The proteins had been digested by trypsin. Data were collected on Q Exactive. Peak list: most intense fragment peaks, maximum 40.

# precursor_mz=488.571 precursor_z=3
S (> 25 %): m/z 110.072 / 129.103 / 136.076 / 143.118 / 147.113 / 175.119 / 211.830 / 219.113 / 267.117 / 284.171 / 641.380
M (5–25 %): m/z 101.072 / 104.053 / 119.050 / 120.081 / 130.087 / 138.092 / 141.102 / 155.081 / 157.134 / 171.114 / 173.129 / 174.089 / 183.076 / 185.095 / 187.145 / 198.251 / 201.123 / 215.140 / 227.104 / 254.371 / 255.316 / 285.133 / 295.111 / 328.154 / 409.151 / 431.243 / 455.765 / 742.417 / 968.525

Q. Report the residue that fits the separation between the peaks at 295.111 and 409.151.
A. It works out to 114.040, which fits asparagine (N) (residue mass 114.043).

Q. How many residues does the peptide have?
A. Residues: 12.

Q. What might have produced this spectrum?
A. YMNSPETPLFHK, very strong

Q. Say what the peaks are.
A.
M immonium	104.05
H immonium	110.07
F immonium	120.08
y1-H2O	129.10
y1-NH3	130.09
Y immonium	136.08
y1	147.11
int. PE	227.10
a2	267.12
y2	284.17
int. FH	285.13
b2	295.11
b3	409.15
y3	431.24
y5	641.38
y6	742.42
y8	968.53

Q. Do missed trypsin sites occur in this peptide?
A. There are none.

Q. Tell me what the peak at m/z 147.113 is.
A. That peak, m/z 147.113, is y1: the last residue (K), charge 1+.

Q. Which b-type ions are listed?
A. b2 and b3.